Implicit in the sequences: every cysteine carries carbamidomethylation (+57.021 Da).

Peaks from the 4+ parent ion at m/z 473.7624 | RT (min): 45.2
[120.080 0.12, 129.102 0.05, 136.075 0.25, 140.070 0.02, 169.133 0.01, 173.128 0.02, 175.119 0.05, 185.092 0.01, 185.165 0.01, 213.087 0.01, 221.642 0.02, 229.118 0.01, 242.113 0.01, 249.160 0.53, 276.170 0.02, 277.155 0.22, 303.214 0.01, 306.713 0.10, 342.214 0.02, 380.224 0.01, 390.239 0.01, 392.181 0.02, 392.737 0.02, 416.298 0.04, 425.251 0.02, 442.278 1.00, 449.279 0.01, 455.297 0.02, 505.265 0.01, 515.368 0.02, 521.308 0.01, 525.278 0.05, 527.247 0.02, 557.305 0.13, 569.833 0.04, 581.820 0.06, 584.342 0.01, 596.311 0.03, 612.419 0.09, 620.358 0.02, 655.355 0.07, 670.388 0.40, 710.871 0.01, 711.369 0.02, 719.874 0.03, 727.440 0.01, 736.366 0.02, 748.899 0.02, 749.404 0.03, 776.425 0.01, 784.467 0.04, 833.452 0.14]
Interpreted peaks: 175.119 (y1) | 303.214 (y2) | 416.298 (y3) | 515.368 (y4) | 612.419 (y5) | 306.713 (y5²⁺) | 727.440 (y6) | 784.467 (y7) | 392.737 (y7²⁺) | 449.279 (y8²⁺) | 521.308 (y10²⁺) | 569.833 (y11²⁺) | 380.224 (y11³⁺) | 620.358 (y12²⁺) | 213.087 (b2-H2O) | 736.366 (b6-H2O) | 120.080 (imm. F)
Proposed sequence: ETFFKTPGSLGDPVLKR
Conf.: 99%
PTMs: none
Precursor error: +0.1 ppm
Bonds covered: 11 of 16
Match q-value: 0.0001
Source protein: Transcription factor E2F7 (E2F7, Q96AV8)
Likely interfering peptide: LYLDPGLR (2+, m/z 473.77): 277.155 (b2) | 390.239 (b3) | 442.278 (y4) | 505.265 (b4) | 557.305 (y5) | 670.388 (y6) | 833.452 (y7)

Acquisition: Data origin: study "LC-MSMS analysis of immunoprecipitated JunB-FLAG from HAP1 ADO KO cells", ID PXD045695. The analysed material came from Homo sapiens. Conditions of this sample: strain: HAP1; material: cells; genotype: ADO knockout, transfected with JUNB-FLAG plasmid; health: chronic myelogenous leukemia derived cell line; treatment: non-targeting control siRNA; dose: 25 nM siRNA; medium: IMDM; extract: JUNB-FLAG immunoprecipitation (Flag-Trap), Arg-C digest. Tandem mass spectra were obtained on Orbitrap Eclipse by means of HCD fragmentation.